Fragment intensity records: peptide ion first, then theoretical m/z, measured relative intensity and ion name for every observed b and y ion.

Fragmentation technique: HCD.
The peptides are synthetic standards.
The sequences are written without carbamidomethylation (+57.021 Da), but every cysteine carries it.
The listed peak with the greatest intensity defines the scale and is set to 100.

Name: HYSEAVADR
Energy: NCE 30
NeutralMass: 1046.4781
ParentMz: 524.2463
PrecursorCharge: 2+
mz_values: [175.119,301.130,344.158,361.183,460.251,517.204,531.289,588.241,660.331,687.310,747.363,873.374,910.427]
intensity_values: [25,58,3,4,4,1,15,4,15,6,100,6,90]
ion: ["y1+","b2+","b6++","y3+","y4+","b4+","y5+","b5+","y6+","b6+","y7+","b8+","y8+"]

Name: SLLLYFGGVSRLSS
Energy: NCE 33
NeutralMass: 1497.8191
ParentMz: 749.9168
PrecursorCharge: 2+
mz_values: [106.050,193.082,201.123,314.207,427.292,455.243,462.267,549.299,590.355,648.367,705.389,706.401,762.410,909.479,1072.542,1185.626,1193.668,1298.710,1306.752]
intensity_values: [2,6,70,100,21,1,6,14,4,6,20,4,78,98,92,34,5,9,2]
ion: ["y1+","y2+","b2+","b3+","b4+","y9++","y4+","y5+","b5+","y6+","y7+","y13++","y8+","y9+","y10+","y11+","b11+","y12+","b12+"]

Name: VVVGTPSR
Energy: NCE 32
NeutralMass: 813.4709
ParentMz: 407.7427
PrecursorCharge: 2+
mz_values: [175.119,199.144,359.204,460.251,517.273,616.341,715.410]
intensity_values: [50,31,11,5,49,100,9]
ion: ["y1+","b2+","y3+","y4+","y5+","y6+","y7+"]

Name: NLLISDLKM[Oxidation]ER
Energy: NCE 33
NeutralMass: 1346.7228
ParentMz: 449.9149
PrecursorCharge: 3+
mz_values: [175.119,228.134,290.150,304.162,341.218,346.692,404.205,447.721,449.274,451.197,504.263,560.805,579.292,617.347,692.376,807.403,894.435,1007.519]
intensity_values: [19,31,11,8,16,71,15,100,4,31,81,38,27,3,18,11,52,5]
ion: ["y1+","b2+","y4++","y2+","b3+","y5++","y6++","y7++","b8++","y3+","y8++","y9++","y4+","y10++","y5+","y6+","y7+","y8+"]

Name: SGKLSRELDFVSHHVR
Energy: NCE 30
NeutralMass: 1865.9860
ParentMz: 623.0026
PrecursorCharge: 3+
mz_values: [175.119,273.156,274.187,274.656,318.172,367.706,386.240,411.246,436.253,441.241,493.767,548.305,567.301,616.835,635.337,660.351,728.881,734.406,741.384,797.410,797.926,846.944,861.974,881.474,986.527,996.501,1133.595,1232.663]
intensity_values: [21,8,12,21,29,12,12,38,8,38,42,33,25,8,100,8,4,21,38,8,67,4,8,17,38,8,21,4]
ion: ["y1+","b3+","y2+","y4++","y5++","y6++","b4+","y3+","b8++","y7++","b9++","y4+","b10++","b11++","y5+","b12++","b13++","y6+","y12++","b14++","y13++","b15++","y14++","y7+","b9+","y8+","b10+","b11+"]

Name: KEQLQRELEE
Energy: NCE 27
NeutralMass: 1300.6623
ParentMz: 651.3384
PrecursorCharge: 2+
mz_values: [499.287,513.291,577.812,803.389,916.473,1044.532,1173.575]
intensity_values: [25,38,100,25,25,38,38]
ion: ["b4+","b8++","b9++","y6+","y7+","y8+","y9+"]

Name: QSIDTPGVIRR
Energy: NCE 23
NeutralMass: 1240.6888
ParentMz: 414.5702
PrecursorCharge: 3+
mz_values: [175.119,216.098,300.701,349.227,399.751,457.264,513.806,557.322]
intensity_values: [2,3,1,29,56,100,28,15]
ion: ["y1+","b2+","y5++","y6++","y7++","y8++","y9++","y10++"]

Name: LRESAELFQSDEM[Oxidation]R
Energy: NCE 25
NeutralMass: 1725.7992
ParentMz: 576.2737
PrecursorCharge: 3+
mz_values: [175.119,270.192,322.154,327.132,343.677,391.161,400.219,451.197,464.695,473.753,521.237,537.783,557.304,566.224,581.299,653.256,686.347,781.315,799.431,928.383,946.499,1041.467,1074.558]
intensity_values: [3,2,4,3,5,10,15,7,14,13,2,5,5,16,4,77,54,50,100,15,30,2,2]
ion: ["y1+","b2+","y2+","y5++","b6++","y6++","b7++","y3+","y7++","b8++","y8++","b9++","b5+","y4+","b10++","y5+","b6+","y6+","b7+","y7+","b8+","y8+","b9+"]

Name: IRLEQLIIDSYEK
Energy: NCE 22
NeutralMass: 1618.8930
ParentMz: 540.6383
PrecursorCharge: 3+
mz_values: [320.692,377.235,377.685,433.777,434.227,439.219,490.319,512.319,526.251,640.378,641.278,753.462,754.362,866.546,980.530]
intensity_values: [12,34,17,22,10,1,3,3,8,30,36,76,100,20,3]
ion: ["b5++","b6++","y6++","b7++","y7++","y3+","b8++","b4+","y4+","b5+","y5+","b6+","y6+","b7+","y8+"]

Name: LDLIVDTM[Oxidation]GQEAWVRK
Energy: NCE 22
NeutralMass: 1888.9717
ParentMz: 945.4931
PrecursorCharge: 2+
mz_values: [303.214,342.202,402.282,455.286,554.355,588.362,611.306,659.399,669.382,718.354,770.429,774.896,788.441,831.438,872.440,888.951,917.465,973.521,1120.557,1221.604,1302.625,1336.631,1435.700]
intensity_values: [20,52,12,32,12,16,12,16,24,28,8,28,8,100,20,12,32,24,16,40,12,60,36]
ion: ["y2+","b3+","y3+","b4+","b5+","y4+","y10++","y5+","b6+","y12++","b7+","y13++","y6+","y14++","b15++","y15++","b8+","y8+","y9+","y10+","b12+","y11+","y12+"]

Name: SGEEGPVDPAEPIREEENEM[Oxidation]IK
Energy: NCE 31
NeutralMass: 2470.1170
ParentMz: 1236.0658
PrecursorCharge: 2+
mz_values: [145.061,147.113,260.197,274.103,403.146,407.232,460.167,536.275,650.318,656.289,771.316,779.360,850.912,908.403,939.405,968.432,1006.486,1032.953,1034.996,1068.448,1099.518,1106.471,1163.013,1164.039,1192.550,1193.547,1403.683,1532.726,1692.771,1700.816,1815.843,1821.814,1935.857]
intensity_values: [1,4,6,4,5,8,6,3,4,9,44,5,100,6,3,4,9,6,20,6,8,8,4,1,3,3,13,3,3,39,3,4,3]
ion: ["b2+","y1+","y2+","b3+","b4+","y3+","b5+","y4+","y5+","b7+","b8+","y6+","y14++","y7+","b10+","b18++","y17++","b19++","y18++","b11+","y19++","b20++","b21++","y20++","y21++","y9+","y11+","y12+","b16+","y14+","y15+","b17+","b18+"]

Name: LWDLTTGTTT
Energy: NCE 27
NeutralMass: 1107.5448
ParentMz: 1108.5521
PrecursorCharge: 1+
mz_values: [221.113,300.171,322.161,379.182,415.198,480.230,528.282,581.278,629.329,694.362,730.377,787.398,809.389,888.446,989.494,995.468]
intensity_values: [6,23,2,3,100,23,23,44,39,32,23,20,3,29,13,2]
ion: ["y2+","b2+","y3+","y4+","b3+","y5+","b4+","y6+","b5+","y7+","b6+","b7+","y8+","b8+","b9+","y9+"]

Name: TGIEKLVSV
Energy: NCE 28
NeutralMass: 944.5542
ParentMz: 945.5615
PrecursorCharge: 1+
mz_values: [272.160,401.203,529.298,545.366,642.382,674.408,741.451,828.483]
intensity_values: [8,23,26,10,80,6,100,26]
ion: ["b3+","b4+","b5+","y5+","b6+","y6+","b7+","b8+"]

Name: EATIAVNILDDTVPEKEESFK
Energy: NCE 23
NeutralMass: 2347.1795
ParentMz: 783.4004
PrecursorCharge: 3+
mz_values: [147.113,201.087,302.135,415.219,486.256,497.248,585.324,654.820,712.333,768.875,825.417,882.439,931.973,967.491,993.489,1024.033,1074.557,1423.659]
intensity_values: [1,8,10,4,5,5,2,2,4,17,10,54,60,100,9,18,16,1]
ion: ["y1+","b2+","b3+","b4+","b5+","y8++","b6+","y11++","y12++","y13++","y14++","y15++","y16++","y17++","y8+","y18++","y19++","y12+"]